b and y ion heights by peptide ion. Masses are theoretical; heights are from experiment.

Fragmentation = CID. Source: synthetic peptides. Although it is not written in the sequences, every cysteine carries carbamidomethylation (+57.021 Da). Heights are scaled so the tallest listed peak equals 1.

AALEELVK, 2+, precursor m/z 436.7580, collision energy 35
730.435 1.00 (y6)
365.721 0.92 (y6++)
617.350 0.52 (y5)
488.308 0.17 (y4)
726.403 0.16 (b7)
143.081 0.15 (b2)
256.166 0.12 (b3)
627.335 0.11 (b6)
246.181 0.10 (y2)
401.239 0.07 (y7++)
385.208 0.07 (b4)
147.113 0.06 (y1)
801.472 0.05 (y7)
359.265 0.05 (y3)
514.251 0.03 (b5)
309.179 0.01 (y5++)

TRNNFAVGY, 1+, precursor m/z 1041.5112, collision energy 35
860.437 1.00 (b8)
670.320 0.52 (y6)
803.416 0.51 (b7)
704.347 0.46 (b6)
940.464 0.39 (y8)
486.242 0.34 (b4)
633.310 0.22 (b5)
372.199 0.16 (b3)
556.277 0.08 (y5)
409.208 0.03 (y4)
338.171 0.03 (y3)
784.362 0.03 (y7)

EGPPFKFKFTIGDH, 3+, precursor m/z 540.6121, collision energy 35
689.325 1.00 (y6)
732.880 0.76 (b13++)
441.209 0.69 (y4)
668.856 0.42 (y11++)
345.166 0.39 (y6++)
328.125 0.39 (y3)
717.382 0.33 (y12++)
482.748 0.32 (y8++)
620.330 0.27 (y10++)
156.077 0.15 (y1)
542.257 0.14 (y5)
931.504 0.14 (b8)
546.795 0.13 (y9++)
221.108 0.09 (y4++)
409.214 0.09 (y7++)
271.104 0.08 (y2)
466.255 0.08 (b8++)
803.409 0.08 (b7)
675.366 0.05 (b12++)
745.893 0.05 (y13++)
187.071 0.05 (b2)
590.313 0.03 (b10++)
646.856 0.03 (b11++)
964.489 0.03 (y8)
817.420 0.02 (y7)
656.340 0.02 (b6)
402.208 0.01 (b7++)
284.124 0.01 (b3)
381.177 0.01 (b4)
1078.572 0.01 (b9)
1092.584 0.01 (y9)
1336.705 0.01 (y11)
1179.620 0.01 (b10)
1292.704 0.01 (b11)
1239.652 0.01 (y10)

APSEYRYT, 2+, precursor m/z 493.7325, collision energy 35
458.214 1.00 (y7++)
818.368 0.35 (y6)
602.293 0.29 (y4)
434.203 0.09 (b7++)
731.336 0.09 (y5)
169.097 0.07 (b2)
409.688 0.06 (y6++)
385.172 0.05 (b4)
439.230 0.05 (y3)
867.400 0.03 (b7)
704.336 0.03 (b6)
256.129 0.02 (b3)
283.129 0.02 (y2)
915.421 0.02 (y7)
548.235 0.01 (b5)
352.672 0.01 (b6++)
366.172 0.01 (y5++)
301.650 0.01 (y4++)

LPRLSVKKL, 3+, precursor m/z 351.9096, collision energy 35
470.819 1.00 (y8++)
461.813 0.06 (b8++)
422.292 0.02 (y7++)
260.197 0.02 (y2)
388.292 0.01 (y3)
333.719 0.01 (b6++)
487.360 0.01 (y4)
132.102 0.01 (y1)
284.184 0.01 (b5++)
567.361 0.01 (b5)
397.766 0.01 (b7++)
794.525 0.01 (b7)
666.430 0.01 (b6)
244.184 0.01 (y4++)
287.700 0.01 (y5++)
574.392 0.01 (y5)
480.329 0.01 (b4)
367.245 0.01 (b3)
240.668 0.01 (b4++)
211.144 0.01 (b2)
194.650 0.01 (y3++)
687.476 0.01 (y6)
184.126 0.01 (b3++)

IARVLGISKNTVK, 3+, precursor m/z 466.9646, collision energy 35
610.404 1.00 (b6)
723.488 0.90 (b7)
676.399 0.82 (y6)
643.401 0.80 (y12++)
553.382 0.64 (b5)
626.890 0.51 (b12++)
577.356 0.49 (b11++)
338.703 0.45 (y6++)
589.367 0.34 (y5)
461.272 0.33 (y4)
526.832 0.28 (b10++)
810.520 0.25 (b8)
147.113 0.22 (y1)
607.883 0.20 (y11++)
440.298 0.20 (b4)
405.763 0.16 (b8++)
423.756 0.13 (y8++)
341.230 0.12 (b3)
395.245 0.12 (y7++)
362.247 0.11 (b7++)
185.128 0.08 (b2)
846.504 0.08 (y8)
246.181 0.08 (y2)
347.229 0.07 (y3)
295.187 0.07 (y5++)
938.615 0.05 (b9)
171.118 0.04 (b3++)
789.483 0.03 (y7)
480.298 0.03 (y9++)
277.195 0.02 (b5++)
305.705 0.02 (b6++)
1052.657 0.02 (b10)
231.140 0.01 (y4++)
959.588 0.01 (y9)
220.653 0.01 (b4++)
174.118 0.01 (y3++)

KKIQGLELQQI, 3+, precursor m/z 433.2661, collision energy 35
583.848 1.00 (b10++)
260.160 0.18 (y2)
132.102 0.11 (y1)
668.445 0.03 (b6)
498.340 0.02 (b4)
370.281 0.02 (b3)
797.488 0.01 (b7)
388.219 0.01 (y3)
257.197 0.01 (b2)
501.303 0.01 (y4)
185.644 0.01 (b3++)
910.572 0.01 (b8)
630.346 0.01 (y5)
555.361 0.01 (b5)
249.674 0.01 (b4++)
1038.631 0.01 (b9)
278.184 0.01 (b5++)
800.451 0.01 (y7)
743.430 0.01 (y6)
928.510 0.01 (y8)

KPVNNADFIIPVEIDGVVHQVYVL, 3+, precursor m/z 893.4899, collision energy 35
1143.118 1.00 (b21++)
1224.650 0.71 (b22++)
1093.584 0.09 (b20++)
961.025 0.06 (b18++)
1029.555 0.05 (b19++)
1112.610 0.05 (b10)
394.234 0.04 (y3)
1274.184 0.04 (b23++)
758.420 0.03 (y6)
833.446 0.03 (b15++)
783.930 0.03 (y14++)
840.472 0.02 (y15++)
556.809 0.02 (b10++)
911.491 0.02 (b17++)
861.957 0.02 (b16++)
999.526 0.02 (b9)
857.488 0.01 (y7)
735.404 0.01 (y13++)
719.390 0.01 (b13++)
775.932 0.01 (b14++)
1013.578 0.01 (y9)
1275.684 0.01 (y23++)
429.248 0.01 (y7++)
956.556 0.01 (y8)
654.869 0.01 (b12++)
1128.605 0.01 (y10)
739.373 0.01 (b7)
500.267 0.01 (b9++)
970.548 0.01 (y17++)
1063.580 0.01 (y19++)
621.348 0.01 (y11++)
621.361 0.01 (y5)
1566.853 0.01 (y14)
1437.774 0.01 (b13)
1209.663 0.01 (b11)
1370.731 0.01 (y12)
624.346 0.01 (b6)
439.266 0.01 (b4)
1469.800 0.01 (y13)
605.335 0.01 (b11++)
325.223 0.01 (b3)
1308.731 0.01 (b12)
493.302 0.01 (y4)
886.442 0.01 (b8)
1241.689 0.01 (y11)
553.309 0.01 (b5)
1120.602 0.01 (y20++)
1028.062 0.01 (y18++)
1177.623 0.01 (y21++)
1665.885 0.01 (b15)
507.293 0.01 (y9++)
370.190 0.01 (b7++)
1550.858 0.01 (b14)
1921.043 0.01 (b18)
1679.937 0.01 (y15)

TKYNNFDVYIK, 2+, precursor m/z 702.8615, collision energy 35
1175.573 1.00 (y9)
1012.510 0.40 (y8)
522.329 0.39 (y4)
883.394 0.36 (b7)
1145.526 0.21 (b9)
1258.610 0.20 (b10)
652.338 0.19 (y10++)
423.260 0.18 (y3)
982.463 0.16 (b8)
784.424 0.14 (y6)
898.467 0.13 (y7)
393.213 0.13 (b3)
230.150 0.12 (b2)
637.356 0.12 (y5)
260.197 0.08 (y2)
768.367 0.05 (b6)
621.299 0.03 (b5)
588.290 0.02 (y9++)
573.267 0.02 (b9++)
507.256 0.02 (b4)
629.809 0.01 (b10++)
319.181 0.01 (y5++)

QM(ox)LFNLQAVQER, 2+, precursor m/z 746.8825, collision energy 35
432.220 1.00 (y3)
730.384 0.87 (y6)
602.326 0.79 (y5)
957.511 0.72 (y8)
531.289 0.46 (y4)
843.468 0.43 (y7)
1104.580 0.31 (y9)
1217.664 0.27 (y10)
1061.545 0.19 (b9)
304.162 0.17 (y2)
609.336 0.10 (y10++)
891.439 0.09 (b7)
536.254 0.08 (b4)
763.381 0.07 (b6)
276.101 0.07 (b2)
1189.603 0.06 (b10)
962.476 0.06 (b8)
389.185 0.04 (b3)
650.297 0.04 (b5)
1318.646 0.04 (b11)
552.793 0.03 (y9++)
1364.699 0.01 (y11)
479.259 0.01 (y8++)

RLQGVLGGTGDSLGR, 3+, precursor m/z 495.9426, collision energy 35
441.761 1.00 (b9++)
554.341 0.95 (b5)
604.305 0.80 (y6)
667.425 0.56 (b6)
627.844 0.43 (b13++)
470.272 0.36 (b10++)
466.743 0.36 (y10++)
410.201 0.35 (y9++)
547.283 0.34 (y5)
432.257 0.32 (y4)
381.691 0.32 (y8++)
334.216 0.26 (b6++)
277.674 0.24 (b5++)
724.446 0.21 (b7)
571.302 0.20 (b12++)
362.727 0.20 (b7++)
391.238 0.20 (b8++)
232.140 0.18 (y2)
656.354 0.17 (b14++)
527.786 0.17 (b11++)
353.180 0.15 (y7++)
819.396 0.14 (y9)
781.468 0.13 (b8)
705.353 0.13 (y7)
345.224 0.11 (y3)
455.272 0.11 (b4)
762.374 0.11 (y8)
398.251 0.09 (b3)
608.818 0.08 (y13++)
173.116 0.07 (y3++)
516.278 0.07 (y11++)
270.192 0.05 (b2)
665.360 0.05 (y14++)
544.788 0.05 (y12++)
175.119 0.04 (y1)
932.480 0.03 (y10)
228.140 0.03 (b4++)
274.145 0.03 (y5++)
882.516 0.02 (b9)
1031.548 0.01 (y11)

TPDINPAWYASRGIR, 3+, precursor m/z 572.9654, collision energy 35
759.894 1.00 (y13++)
645.839 0.74 (y11++)
588.817 0.49 (y10++)
541.262 0.41 (b5)
702.381 0.37 (y12++)
808.421 0.18 (y14++)
314.135 0.14 (b3)
427.219 0.09 (b4)
199.108 0.07 (b2)
345.224 0.07 (y3)
771.889 0.05 (b14++)
173.116 0.04 (y3++)
175.119 0.03 (y1)
288.203 0.03 (y2)
504.772 0.02 (y8++)
709.352 0.02 (b7)
659.395 0.02 (y6)
638.314 0.02 (b6)
501.326 0.02 (y4)
715.347 0.02 (b13++)
330.201 0.02 (y6++)
294.682 0.01 (y5++)
251.166 0.01 (y4++)
895.431 0.01 (b8)
1058.494 0.01 (b9)
822.458 0.01 (y7)
1008.537 0.01 (y8)
1176.627 0.01 (y10)